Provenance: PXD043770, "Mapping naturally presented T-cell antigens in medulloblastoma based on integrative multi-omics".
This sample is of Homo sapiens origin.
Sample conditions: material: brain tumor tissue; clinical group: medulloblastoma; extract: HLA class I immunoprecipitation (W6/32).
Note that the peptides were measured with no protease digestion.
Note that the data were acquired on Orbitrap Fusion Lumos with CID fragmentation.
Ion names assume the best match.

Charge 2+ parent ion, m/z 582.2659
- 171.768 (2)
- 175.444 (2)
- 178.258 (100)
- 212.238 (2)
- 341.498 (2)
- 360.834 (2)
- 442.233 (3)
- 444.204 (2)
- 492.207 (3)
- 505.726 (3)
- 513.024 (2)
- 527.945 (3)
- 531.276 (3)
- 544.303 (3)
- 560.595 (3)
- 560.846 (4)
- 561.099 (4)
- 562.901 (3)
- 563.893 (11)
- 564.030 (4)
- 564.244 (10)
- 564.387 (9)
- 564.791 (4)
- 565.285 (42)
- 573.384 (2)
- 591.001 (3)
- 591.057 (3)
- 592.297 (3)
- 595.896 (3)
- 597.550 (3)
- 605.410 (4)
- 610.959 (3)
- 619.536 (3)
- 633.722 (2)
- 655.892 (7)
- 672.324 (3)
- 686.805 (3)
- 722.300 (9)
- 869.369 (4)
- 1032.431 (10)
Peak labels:
y3	442.233
b4	492.207
y5	672.324
b6	722.300
b7	869.369
b8	1032.431
Best candidate: SQFETEFYI, high
Chemical formula: C55H74N10O18; Error: -0.9 ppm; Explained intensity: 11%; Bond coverage: 4 of 8; Source protein: Vacuolar protein sorting-associated protein 41 homolog (VPS41, P49754)